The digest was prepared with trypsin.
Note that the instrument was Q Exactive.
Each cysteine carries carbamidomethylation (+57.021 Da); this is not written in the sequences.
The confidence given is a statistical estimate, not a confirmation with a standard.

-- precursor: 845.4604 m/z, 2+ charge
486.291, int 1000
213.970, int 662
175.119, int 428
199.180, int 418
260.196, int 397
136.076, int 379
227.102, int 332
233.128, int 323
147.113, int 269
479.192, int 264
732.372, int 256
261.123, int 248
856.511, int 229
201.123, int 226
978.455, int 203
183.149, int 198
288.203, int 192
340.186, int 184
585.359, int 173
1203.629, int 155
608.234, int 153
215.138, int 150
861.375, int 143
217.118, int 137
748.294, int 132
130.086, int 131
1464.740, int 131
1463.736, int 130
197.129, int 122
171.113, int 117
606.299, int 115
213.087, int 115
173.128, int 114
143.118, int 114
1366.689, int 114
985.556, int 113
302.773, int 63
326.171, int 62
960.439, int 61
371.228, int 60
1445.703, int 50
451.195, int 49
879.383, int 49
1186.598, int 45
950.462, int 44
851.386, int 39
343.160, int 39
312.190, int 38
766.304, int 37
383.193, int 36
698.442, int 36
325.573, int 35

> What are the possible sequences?
LLPYW(+31.99)EGTIVPEIK
Confidence in the match: strong, 90%
Other contenders: none close

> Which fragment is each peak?
130.086 y1-NH3, 136.076 imm Y, 147.113 y1, 197.129 int(VP), 199.180 a2, 215.138 int(TI), 227.102 int(PE), 233.128 int(PY-CO), 260.196 y2, 261.123 int(PY), 326.171 int(VPE), 340.186 int(PEI), 371.228 y3-H2O, 479.192 int(PYW(+31.99)), 486.291 y4, 585.359 y5, 608.234 int(PYW(+31.99)E), 698.442 y6, 732.372 y12++, 766.304 int(PYW(+31.99)EGT), 856.511 y8, 985.556 y9, 1203.629 y10, 1366.689 y11, 1463.736 y12, 1464.740 y12 isotope